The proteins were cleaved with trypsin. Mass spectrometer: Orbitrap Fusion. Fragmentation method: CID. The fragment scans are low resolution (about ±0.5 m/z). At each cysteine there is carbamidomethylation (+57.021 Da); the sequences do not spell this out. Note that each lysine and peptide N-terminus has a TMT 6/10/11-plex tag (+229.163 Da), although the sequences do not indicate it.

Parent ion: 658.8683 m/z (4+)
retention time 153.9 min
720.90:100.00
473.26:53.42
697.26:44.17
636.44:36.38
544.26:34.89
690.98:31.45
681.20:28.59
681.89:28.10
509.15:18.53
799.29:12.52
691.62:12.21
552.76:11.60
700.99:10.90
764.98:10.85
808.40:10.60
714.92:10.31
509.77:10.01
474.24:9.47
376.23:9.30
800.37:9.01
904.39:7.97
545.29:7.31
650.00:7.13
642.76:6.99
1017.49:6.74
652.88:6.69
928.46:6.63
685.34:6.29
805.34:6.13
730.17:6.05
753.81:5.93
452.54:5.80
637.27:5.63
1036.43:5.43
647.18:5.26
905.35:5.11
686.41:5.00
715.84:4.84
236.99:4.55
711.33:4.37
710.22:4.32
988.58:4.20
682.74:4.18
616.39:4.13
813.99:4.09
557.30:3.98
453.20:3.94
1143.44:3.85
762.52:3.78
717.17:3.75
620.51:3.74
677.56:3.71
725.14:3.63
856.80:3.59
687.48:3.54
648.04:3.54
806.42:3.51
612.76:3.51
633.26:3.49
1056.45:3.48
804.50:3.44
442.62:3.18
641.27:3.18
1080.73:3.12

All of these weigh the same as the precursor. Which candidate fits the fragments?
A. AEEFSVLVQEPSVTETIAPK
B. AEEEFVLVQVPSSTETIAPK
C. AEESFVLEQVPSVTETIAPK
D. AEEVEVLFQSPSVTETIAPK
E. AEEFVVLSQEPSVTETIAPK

Best fit: E

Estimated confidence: 99%
Peak assignments: y1 (376.23), y2 (473.26), y2 isotope (474.24), b7^2 (509.15), y3 (544.26), y3 isotope (545.29), b8^2 (552.76), y10^2 (636.44), b10^2 (681.20), y11^2 (700.99), b11-H2O^2 (720.90), y12^2 (764.98), y13-H2O^2 (799.29), b5 (805.34), b5 isotope (806.42), y13^2 (808.40), b6 (904.39), b6 isotope (905.35), b7 (1017.49)